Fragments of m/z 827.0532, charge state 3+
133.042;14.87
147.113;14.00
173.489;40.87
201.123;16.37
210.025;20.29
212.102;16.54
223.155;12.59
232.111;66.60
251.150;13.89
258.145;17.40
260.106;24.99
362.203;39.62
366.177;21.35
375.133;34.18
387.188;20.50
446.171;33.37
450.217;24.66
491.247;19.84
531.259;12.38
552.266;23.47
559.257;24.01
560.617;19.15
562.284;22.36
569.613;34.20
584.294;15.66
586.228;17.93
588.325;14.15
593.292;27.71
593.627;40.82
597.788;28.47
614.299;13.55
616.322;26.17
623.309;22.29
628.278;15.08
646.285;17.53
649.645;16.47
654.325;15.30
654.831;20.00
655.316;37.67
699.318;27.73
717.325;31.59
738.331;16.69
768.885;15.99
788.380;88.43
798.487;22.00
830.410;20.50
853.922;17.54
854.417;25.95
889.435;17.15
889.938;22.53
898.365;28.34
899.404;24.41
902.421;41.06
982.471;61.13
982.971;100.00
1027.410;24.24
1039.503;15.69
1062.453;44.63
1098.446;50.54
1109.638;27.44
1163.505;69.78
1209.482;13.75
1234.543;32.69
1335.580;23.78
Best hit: C(+57.02)VDALSAISVQTATC(+57.02)NPEAESQK, 99%
Chemical formula: C100H167N29O40S2
Monoisotopic mass: 2478.1367 Da
Precursor mass error: +0.5 ppm
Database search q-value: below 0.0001
Observed mass: 2478.138 Da
Residues the ladder does not order: C1-V2, S9-Q11, P17-E18, S21-Q22
Peaks accounted for:
133.042;14.87 = a1
147.113;14.00 = y1
173.489;40.87 = ?
201.123;16.37 = internal-LS
210.025;20.29 = ?
212.102;16.54 = internal-NP
223.155;12.59 = ?
232.111;66.60 = a2
251.150;13.89 = ?
258.145;17.40 = y2-NH3
260.106;24.99 = b2
362.203;39.62 = y3
366.177;21.35 = ?
375.133;34.18 = b3
387.188;20.50 = internal-DALS
446.171;33.37 = b4
450.217;24.66 = ?
491.247;19.84 = y4
531.259;12.38 = a5
552.266;23.47 = ?
559.257;24.01 = b5
560.617;19.15 = ?
562.284;22.36 = y5
569.613;34.20 = ?
584.294;15.66 = ?
586.228;17.93 = ?
588.325;14.15 = ?
593.292;27.71 = ?
593.627;40.82 = ?
597.788;28.47 = ?
614.299;13.55 = ?
616.322;26.17 = ?
623.309;22.29 = ?
628.278;15.08 = b6-H2O
646.285;17.53 = b6
649.645;16.47 = ?
654.325;15.30 = ?
654.831;20.00 = ?
655.316;37.67 = ?
699.318;27.73 = b7-H2O
717.325;31.59 = b7
738.331;16.69 = ?
768.885;15.99 = ?
788.380;88.43 = y7
798.487;22.00 = ?
830.410;20.50 = b8
853.922;17.54 = ?
854.417;25.95 = ?
889.435;17.15 = ?
889.938;22.53 = ?
898.365;28.34 = ?
899.404;24.41 = ?
902.421;41.06 = y8
982.471;61.13 = ?
982.971;100.00 = ?
1027.410;24.24 = ?
1039.503;15.69 = ?
1062.453;44.63 = y9
1098.446;50.54 = ?
1109.638;27.44 = ?
1163.505;69.78 = y10
1209.482;13.75 = ?
1234.543;32.69 = y11
1335.580;23.78 = y12
Looks chimeric with: HIDIHPENTHILDGNAADLQAEC(+57.02)DAFEEK/4 at m/z 826.38, with b2 251.150, b3 366.177, y4 552.266, b5 616.322, y6 738.331, y7 898.365, y8 1027.410, y9 1098.446

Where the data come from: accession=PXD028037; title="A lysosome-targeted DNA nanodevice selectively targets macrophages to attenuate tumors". Source organism: Mus musculus. Protein cleavage by trypsin. Note that the data were acquired on Orbitrap Fusion Lumos with HCD fragmentation.